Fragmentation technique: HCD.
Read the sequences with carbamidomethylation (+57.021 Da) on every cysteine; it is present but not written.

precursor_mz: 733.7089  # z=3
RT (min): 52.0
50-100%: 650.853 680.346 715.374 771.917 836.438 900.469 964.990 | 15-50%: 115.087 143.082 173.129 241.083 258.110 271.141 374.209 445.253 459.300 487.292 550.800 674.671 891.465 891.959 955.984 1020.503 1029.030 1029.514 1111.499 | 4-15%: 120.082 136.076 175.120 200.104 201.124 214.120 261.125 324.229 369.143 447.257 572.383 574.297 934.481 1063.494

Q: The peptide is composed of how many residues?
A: Residues: 19.

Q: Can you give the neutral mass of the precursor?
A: (m/z − 1.00728) × 3 = 2198.105 Da.

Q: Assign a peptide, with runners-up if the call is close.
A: AAQEQELESLREQLEGVNR
ID confidence: secure

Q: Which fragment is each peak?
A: 115.087 (a2), 143.082 (b2), 173.129 (int. SL-CO), 175.120 (y1), 200.104 (int. AQ), 201.124 (int. SL), 214.120 (int. VN), 258.110 (int. QE), 271.141 (b3), 445.253 (y4), 550.800 (y9++), 574.297 (y5), 650.853 (y11++), 715.374 (y12++), 771.917 (y13++), 836.438 (y14++), 891.465 (y15-H2O++), 891.959 (y15-NH3++), 900.469 (y15++), 955.984 (b17++), 964.990 (y16++), 1020.503 (y17-NH3++), 1029.030 (y17++)

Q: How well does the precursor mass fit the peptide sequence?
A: The deviation from the calculated m/z of 733.7049 is +5.5 ppm.